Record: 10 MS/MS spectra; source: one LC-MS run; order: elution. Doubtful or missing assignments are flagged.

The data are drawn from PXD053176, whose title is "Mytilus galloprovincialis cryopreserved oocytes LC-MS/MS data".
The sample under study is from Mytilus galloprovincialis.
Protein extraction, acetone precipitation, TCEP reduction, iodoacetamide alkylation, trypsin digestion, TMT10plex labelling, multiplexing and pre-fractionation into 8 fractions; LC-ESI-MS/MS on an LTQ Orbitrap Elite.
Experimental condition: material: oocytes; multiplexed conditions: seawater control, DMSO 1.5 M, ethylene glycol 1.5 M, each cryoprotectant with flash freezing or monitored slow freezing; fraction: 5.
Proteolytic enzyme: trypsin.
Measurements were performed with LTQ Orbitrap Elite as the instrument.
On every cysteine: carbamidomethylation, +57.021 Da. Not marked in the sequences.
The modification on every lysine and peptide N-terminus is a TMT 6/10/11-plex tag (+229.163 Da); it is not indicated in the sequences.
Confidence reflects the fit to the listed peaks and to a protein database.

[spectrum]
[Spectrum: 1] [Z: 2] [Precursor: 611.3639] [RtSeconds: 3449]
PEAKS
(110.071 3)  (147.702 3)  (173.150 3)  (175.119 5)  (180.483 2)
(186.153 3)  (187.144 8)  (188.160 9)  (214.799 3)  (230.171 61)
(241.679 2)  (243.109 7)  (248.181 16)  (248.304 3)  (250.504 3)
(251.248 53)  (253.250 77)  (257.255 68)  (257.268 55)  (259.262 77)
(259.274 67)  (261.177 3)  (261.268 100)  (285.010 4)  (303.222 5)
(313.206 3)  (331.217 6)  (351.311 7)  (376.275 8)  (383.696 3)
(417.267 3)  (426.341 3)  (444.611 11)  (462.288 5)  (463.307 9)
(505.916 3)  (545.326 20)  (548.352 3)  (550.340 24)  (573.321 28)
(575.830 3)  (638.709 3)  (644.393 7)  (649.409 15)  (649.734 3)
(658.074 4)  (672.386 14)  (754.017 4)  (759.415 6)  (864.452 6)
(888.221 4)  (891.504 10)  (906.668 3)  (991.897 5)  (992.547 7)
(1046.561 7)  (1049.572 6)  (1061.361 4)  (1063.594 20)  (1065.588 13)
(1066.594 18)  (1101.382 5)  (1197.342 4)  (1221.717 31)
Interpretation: TNQVSSK - 0.75
Labelled peaks: {"y1": 376.28, "y2": 463.31, "y3": 550.34, "y4": 649.41, "y6": 891.50, "b1": 331.22, "b3": 573.32, "b4": 672.39, "b5": 759.42, "a1": 303.22, "a2": 417.27, "a3": 545.33, "a4": 644.39, "parent": 1221.72, "cleaved tag": 230.17}

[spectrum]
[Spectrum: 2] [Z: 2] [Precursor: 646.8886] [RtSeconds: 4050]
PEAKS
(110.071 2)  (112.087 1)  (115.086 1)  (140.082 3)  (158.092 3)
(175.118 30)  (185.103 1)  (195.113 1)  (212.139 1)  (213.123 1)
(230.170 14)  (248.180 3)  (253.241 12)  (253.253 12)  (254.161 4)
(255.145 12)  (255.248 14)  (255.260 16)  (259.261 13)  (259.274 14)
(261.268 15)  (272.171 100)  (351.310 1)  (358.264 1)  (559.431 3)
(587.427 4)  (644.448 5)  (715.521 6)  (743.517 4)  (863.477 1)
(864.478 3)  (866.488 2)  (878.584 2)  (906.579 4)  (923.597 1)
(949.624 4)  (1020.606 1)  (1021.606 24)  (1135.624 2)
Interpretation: KGVYDPR - 0.90
Backbone bonds with an ion: 6 of 6
Organism: Mytilus galloprovincialis
Order not fixed by the main ion series: none
Labelled peaks: {"y1": 175.12, "y2": 272.17, "b1": 587.43, "b2": 644.45, "b3": 743.52, "b4": 906.58, "b5": 1021.61, "y1-NH3": 158.09, "y2-H2O": 254.16, "y2-NH3": 255.15, "a1": 559.43, "a3": 715.52, "a4": 878.58, "Imm-R-NH3": 112.09, "cleaved tag": 230.17}

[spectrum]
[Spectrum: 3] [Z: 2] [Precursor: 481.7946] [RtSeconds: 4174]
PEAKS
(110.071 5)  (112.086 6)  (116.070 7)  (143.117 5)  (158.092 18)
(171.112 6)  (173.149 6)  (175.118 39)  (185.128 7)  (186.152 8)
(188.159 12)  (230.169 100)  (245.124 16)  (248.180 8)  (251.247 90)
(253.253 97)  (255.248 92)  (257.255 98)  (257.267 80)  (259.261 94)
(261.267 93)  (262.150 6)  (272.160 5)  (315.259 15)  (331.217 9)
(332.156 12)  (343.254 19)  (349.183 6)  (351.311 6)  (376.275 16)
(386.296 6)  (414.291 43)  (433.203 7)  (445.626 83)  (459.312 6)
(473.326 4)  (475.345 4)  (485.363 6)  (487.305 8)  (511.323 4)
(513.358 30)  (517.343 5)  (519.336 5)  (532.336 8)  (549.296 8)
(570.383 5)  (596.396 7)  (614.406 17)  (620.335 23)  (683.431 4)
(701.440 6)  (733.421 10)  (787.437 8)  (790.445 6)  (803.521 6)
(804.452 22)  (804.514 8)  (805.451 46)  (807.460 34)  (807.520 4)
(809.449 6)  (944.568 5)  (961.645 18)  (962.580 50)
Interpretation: LAVTSSR - 0.85
Backbone bonds with an ion: 6 of 6
Organism: Mytilus galloprovincialis
Order not fixed by the main ion series: none
Labelled peaks: {"y1": 175.12, "y2": 262.15, "y3": 349.18, "y5": 549.30, "y6": 620.34, "b1": 343.25, "b2": 414.29, "b3": 513.36, "b4": 614.41, "b5": 701.44, "y1-NH3": 158.09, "y2-NH3": 245.12, "y3-NH3": 332.16, "y4-NH3": 433.20, "b4-H2O": 596.40, "b5-H2O": 683.43, "a1": 315.26, "a2": 386.30, "a3": 485.36, "parent": 962.58, "Imm-R-NH3": 112.09, "cleaved tag": 230.17}

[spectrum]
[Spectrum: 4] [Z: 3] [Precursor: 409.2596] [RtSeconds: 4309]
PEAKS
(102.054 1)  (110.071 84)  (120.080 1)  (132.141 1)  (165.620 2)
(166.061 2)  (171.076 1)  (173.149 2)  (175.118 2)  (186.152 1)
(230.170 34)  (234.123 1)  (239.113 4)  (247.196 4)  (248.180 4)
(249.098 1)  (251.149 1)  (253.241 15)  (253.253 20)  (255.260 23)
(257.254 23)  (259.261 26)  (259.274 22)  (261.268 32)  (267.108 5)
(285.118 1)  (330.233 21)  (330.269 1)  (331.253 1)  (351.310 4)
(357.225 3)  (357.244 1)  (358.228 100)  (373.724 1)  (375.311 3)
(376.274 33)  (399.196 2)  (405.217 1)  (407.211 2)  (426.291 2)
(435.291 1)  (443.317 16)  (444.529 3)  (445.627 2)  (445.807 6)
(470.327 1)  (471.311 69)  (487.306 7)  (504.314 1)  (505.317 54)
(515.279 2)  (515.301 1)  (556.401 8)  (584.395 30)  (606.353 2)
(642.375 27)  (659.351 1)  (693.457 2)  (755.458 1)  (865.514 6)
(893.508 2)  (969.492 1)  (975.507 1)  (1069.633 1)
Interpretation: AGILHEK - 0.20; alternatively AGIHLEK - 0.10
Two adjacent residues could be the other way round.
Labelled peaks (best match): {"y1": 376.27, "y2": 505.32, "y3": 642.38, "y4": 755.46, "b2": 358.23, "b3": 471.31, "b4": 584.40, "y2-H2O": 487.31, "a2": 330.23, "a3": 443.32, "a4": 556.40, "HE-CO internal": 239.11, "HE-H2O internal": 249.10, "LH internal": 251.15, "HE internal": 267.11, "Imm-E": 102.05, "Imm-H": 110.07, "cleaved tag": 230.17}

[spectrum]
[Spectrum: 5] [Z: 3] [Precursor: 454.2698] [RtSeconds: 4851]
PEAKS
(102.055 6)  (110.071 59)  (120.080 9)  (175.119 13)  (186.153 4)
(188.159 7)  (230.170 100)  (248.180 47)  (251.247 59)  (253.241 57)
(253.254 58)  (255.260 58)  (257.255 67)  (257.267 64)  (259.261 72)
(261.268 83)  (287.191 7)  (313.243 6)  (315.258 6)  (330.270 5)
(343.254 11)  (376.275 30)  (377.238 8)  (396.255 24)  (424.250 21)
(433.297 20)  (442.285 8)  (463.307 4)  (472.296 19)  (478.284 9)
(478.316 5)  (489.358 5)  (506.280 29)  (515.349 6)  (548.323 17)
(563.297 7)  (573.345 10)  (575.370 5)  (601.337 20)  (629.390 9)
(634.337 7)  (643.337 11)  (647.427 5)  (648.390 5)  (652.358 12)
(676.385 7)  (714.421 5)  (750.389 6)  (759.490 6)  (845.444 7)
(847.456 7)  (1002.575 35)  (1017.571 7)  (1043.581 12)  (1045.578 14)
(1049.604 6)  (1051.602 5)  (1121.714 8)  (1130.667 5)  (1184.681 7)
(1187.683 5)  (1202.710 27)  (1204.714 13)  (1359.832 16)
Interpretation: FEHQTLK - 0.50; alternatively LGERQDGK - 0.25
Different peptides fit this precursor.
Labelled peaks (best match): {"y1": 376.28, "y2": 489.36, "b1": 377.24, "b2": 506.28, "b3": 643.34, "y3-NH3++": 287.19, "a2": 478.28, "Imm-E": 102.06, "Imm-H": 110.07, "Imm-F": 120.08, "cleaved tag": 230.17}

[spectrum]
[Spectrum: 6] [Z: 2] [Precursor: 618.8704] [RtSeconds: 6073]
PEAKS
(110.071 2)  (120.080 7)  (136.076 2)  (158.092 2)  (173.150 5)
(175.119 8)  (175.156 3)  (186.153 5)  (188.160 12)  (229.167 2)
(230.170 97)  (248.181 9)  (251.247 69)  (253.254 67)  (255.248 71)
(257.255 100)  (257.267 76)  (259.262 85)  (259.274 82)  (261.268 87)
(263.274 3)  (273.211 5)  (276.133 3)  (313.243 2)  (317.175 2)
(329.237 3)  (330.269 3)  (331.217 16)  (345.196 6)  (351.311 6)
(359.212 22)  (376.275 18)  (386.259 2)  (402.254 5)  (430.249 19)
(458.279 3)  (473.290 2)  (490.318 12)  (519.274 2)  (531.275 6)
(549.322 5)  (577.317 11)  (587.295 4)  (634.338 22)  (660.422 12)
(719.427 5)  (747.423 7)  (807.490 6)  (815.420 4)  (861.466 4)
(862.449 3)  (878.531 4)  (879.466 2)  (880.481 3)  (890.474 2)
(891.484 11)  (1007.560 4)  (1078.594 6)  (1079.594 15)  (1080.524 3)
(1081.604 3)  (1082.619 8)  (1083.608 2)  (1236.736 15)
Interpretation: EAFGINK - 0.80
Labelled peaks: {"y1": 376.28, "y2": 490.32, "y4": 660.42, "y5": 807.49, "y6": 878.53, "b1": 359.21, "b2": 430.25, "b3": 577.32, "b4": 634.34, "b5": 747.42, "b6": 861.47, "y2-NH3": 473.29, "a1": 331.22, "a2": 402.25, "a3": 549.32, "a5": 719.43, "parent": 1236.74, "Imm-F": 120.08, "cleaved tag": 230.17}

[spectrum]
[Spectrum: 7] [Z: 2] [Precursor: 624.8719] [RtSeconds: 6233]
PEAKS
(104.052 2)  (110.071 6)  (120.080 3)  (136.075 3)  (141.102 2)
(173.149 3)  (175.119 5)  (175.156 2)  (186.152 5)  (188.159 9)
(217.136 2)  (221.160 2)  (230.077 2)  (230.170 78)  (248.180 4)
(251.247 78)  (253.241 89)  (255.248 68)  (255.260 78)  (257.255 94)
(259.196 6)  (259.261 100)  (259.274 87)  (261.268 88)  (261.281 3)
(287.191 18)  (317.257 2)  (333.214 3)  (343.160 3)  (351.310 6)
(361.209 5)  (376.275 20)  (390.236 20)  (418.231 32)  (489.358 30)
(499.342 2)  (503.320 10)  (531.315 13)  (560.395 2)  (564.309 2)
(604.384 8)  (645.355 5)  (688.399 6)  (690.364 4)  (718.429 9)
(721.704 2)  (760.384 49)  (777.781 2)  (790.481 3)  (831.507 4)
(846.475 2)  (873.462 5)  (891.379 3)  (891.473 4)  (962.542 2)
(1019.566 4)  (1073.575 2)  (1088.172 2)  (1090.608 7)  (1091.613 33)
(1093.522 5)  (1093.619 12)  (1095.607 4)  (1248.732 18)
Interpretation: GMINDLK - 0.90
Backbone bonds with an ion: 6 of 6
Organism: Mytilus galloprovincialis
Order not fixed by the main ion series: none
Labelled peaks: {"y1": 376.28, "y2": 489.36, "y3": 604.38, "y4": 718.43, "y5": 831.51, "y6": 962.54, "b1": 287.19, "b2": 418.23, "b3": 531.32, "b4": 645.36, "b5": 760.38, "b6": 873.46, "a1": 259.20, "a2": 390.24, "a3": 503.32, "parent": 1248.73, "Imm-M": 104.05, "cleaved tag": 230.17}

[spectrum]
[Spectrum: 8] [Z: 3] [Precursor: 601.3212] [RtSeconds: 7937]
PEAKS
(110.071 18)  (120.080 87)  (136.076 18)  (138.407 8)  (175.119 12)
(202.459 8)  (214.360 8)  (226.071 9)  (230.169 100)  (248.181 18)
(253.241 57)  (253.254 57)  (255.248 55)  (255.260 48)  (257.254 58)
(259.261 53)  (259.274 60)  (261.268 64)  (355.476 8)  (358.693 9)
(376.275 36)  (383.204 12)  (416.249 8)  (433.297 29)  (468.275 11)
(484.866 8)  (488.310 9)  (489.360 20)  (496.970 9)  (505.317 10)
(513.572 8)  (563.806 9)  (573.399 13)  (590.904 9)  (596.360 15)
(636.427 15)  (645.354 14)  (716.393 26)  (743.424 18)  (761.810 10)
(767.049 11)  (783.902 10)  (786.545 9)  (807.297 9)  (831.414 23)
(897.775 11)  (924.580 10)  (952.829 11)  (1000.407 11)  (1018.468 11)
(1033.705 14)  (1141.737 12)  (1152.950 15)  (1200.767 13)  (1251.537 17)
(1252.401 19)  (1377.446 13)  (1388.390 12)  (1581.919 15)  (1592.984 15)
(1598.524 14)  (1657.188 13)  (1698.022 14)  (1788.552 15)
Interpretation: none found

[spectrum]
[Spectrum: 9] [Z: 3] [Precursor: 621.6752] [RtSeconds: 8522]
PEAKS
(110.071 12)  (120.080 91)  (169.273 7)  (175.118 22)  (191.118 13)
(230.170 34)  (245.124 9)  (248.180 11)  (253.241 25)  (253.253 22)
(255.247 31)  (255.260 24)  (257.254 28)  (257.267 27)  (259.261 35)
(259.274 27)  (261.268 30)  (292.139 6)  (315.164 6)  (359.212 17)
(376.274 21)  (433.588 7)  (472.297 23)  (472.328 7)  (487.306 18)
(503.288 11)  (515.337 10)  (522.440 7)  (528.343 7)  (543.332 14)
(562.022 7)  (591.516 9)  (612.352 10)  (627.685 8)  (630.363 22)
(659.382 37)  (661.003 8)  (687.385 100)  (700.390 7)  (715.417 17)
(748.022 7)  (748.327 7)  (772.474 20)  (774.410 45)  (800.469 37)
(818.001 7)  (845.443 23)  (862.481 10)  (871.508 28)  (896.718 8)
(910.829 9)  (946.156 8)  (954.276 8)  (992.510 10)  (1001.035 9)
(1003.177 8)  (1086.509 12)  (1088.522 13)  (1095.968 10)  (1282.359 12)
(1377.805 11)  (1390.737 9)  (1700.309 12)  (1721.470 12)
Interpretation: unknown

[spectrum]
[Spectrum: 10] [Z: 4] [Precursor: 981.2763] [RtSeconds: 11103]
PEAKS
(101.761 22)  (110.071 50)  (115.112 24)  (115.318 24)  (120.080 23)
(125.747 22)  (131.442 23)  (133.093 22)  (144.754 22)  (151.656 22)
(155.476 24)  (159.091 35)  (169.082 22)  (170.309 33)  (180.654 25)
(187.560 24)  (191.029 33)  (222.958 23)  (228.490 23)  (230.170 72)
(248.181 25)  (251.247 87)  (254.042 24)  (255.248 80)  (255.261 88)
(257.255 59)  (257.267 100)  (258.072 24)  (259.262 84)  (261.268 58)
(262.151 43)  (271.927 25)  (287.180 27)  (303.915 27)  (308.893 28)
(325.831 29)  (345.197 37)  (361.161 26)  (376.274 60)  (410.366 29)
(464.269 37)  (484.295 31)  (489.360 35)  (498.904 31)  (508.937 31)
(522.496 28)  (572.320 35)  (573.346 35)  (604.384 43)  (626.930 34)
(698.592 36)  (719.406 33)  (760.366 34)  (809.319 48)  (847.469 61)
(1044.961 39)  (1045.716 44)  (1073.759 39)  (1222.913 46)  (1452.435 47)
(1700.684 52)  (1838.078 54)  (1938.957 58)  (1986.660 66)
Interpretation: DNILFGQEFDHQKYEAVIDAVALQDDLK - 0.90
Backbone bonds with an ion: 7 of 27
Organism: Mytilus galloprovincialis
Order not fixed by the main ion series: N2-I3, L4-L23
Labelled peaks: {"y1": 376.27, "y2": 489.36, "y3": 604.38, "y4": 719.41, "y5": 847.47, "b1": 345.20, "b3": 572.32, "Imm-H": 110.07, "Imm-F": 120.08, "cleaved tag": 230.17}